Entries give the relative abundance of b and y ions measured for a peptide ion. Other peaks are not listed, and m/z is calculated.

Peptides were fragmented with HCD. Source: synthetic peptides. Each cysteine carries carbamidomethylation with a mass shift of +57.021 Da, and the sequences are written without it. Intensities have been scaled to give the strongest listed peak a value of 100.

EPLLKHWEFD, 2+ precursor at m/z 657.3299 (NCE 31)
134.045 18 y(1)
227.103 11 b(2)
281.113 100 y(2)
340.187 9 b(3)
452.756 12 b(7)++
487.740 15 y(7)++
544.282 6 y(8)++
590.811 13 b(9)++
592.809 27 y(9)++
596.235 9 y(4)
733.294 29 y(5)
861.389 42 y(6)
904.504 11 b(7)
974.473 18 y(7)
1033.547 12 b(8)
1087.557 17 y(8)

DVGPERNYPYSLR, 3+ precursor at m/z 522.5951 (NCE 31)
175.119 3 y(1)
215.103 8 b(2)
318.179 5 y(5)++
375.235 3 y(3)
534.783 2 y(8)++
538.298 5 y(4)
599.304 1 y(9)++
635.351 15 y(5)
647.831 12 y(10)++
676.341 100 y(11)++
725.875 1 y(12)++
768.363 2 b(7)
931.427 1 b(8)

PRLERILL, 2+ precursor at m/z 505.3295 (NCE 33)
132.102 53 y(1)
245.186 37 y(2)
254.161 45 b(2)
326.698 74 b(5)++
383.240 26 b(6)++
439.782 54 b(7)++
456.803 25 y(7)++
496.288 20 b(4)
514.371 24 y(4)
643.414 23 y(5)
756.498 100 y(6)

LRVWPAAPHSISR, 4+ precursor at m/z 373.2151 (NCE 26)
175.119 5 y(1)
262.151 5 y(2)
270.192 28 b(2)
278.174 30 b(4)++
300.167 41 y(5)++
312.507 40 y(9)+++
326.700 5 b(5)++
348.693 89 y(6)++
362.219 1 b(6)++
369.261 32 b(3)
375.235 7 y(3)
384.212 31 y(7)++
419.730 43 y(8)++
459.590 2 y(12)+++
462.267 39 y(4)
468.257 100 y(9)++
555.340 65 b(4)
599.326 19 y(5)
696.379 58 y(6)
723.430 2 b(6)
767.416 17 y(7)
794.467 1 b(7)
838.453 14 y(8)

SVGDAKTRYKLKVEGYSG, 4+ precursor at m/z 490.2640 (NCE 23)
163.071 31 y(2)
187.108 22 b(2)
359.156 2 b(4)
490.774 32 y(9)++
533.967 4 y(14)+++
544.974 4 b(15)+++
591.316 79 y(16)+++
599.328 100 b(16)+++
624.339 4 y(17)+++
628.339 68 b(17)+++
723.925 2 b(13)++

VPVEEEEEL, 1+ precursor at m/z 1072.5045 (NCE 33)
132.102 5 y(1)
197.128 100 b(2)
261.145 3 y(2)
296.197 28 b(3)
390.187 3 y(3)
425.239 64 b(4)
554.282 47 b(5)
683.325 43 b(6)
777.315 1 y(6)
812.367 36 b(7)
941.410 18 b(8)
973.436 13 y(8)

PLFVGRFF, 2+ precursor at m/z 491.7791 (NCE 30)
166.086 1 y(1)
211.144 38 b(2)
313.155 1 y(2)
358.213 10 b(3)
443.253 1 y(7)++
457.281 2 b(4)
526.277 19 y(4)
625.346 30 y(5)
772.414 100 y(6)
885.498 31 y(7)

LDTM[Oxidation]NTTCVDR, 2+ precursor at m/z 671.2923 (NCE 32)
175.119 31 y(1)
229.118 30 b(2)
290.146 26 y(2)
330.166 17 b(3)
389.214 16 y(3)
477.201 6 b(4)
506.713 12 y(8)++
549.245 43 y(4)
557.237 26 y(9)++
591.244 3 b(5)
614.750 2 y(10)++
650.293 70 y(5)
692.292 2 b(6)
751.340 50 y(6)
865.383 100 y(7)
1012.419 18 y(8)
1113.466 11 y(9)
1228.493 9 y(10)

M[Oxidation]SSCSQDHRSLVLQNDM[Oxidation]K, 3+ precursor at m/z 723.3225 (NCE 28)
147.113 24 y(1)
235.075 59 b(2)
294.148 70 y(2)
322.107 8 b(3)
482.137 11 b(4)
553.211 14 b(9)++
596.727 14 b(10)++
610.327 16 y(10)++
651.277 16 y(5)
678.856 78 y(11)++
702.803 27 b(12)++
736.370 11 y(12)++
759.345 19 b(13)++
764.361 27 y(6)
800.399 24 y(13)++
812.255 14 b(7)
843.915 38 y(14)++
863.429 22 y(7)
923.930 46 y(15)++
937.910 70 b(16)++
967.446 100 y(16)++
1010.962 35 y(17)++
1011.427 46 b(17)++
1063.545 16 y(9)

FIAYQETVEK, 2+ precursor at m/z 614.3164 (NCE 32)
147.113 7 y(1)
261.160 42 b(2)
276.155 5 y(2)
332.197 13 b(3)
375.224 6 y(3)
448.722 2 y(7)++
476.271 12 y(4)
605.314 13 y(5)
733.373 17 y(6)
896.436 29 y(7)
967.473 100 y(8)
1080.557 7 y(9)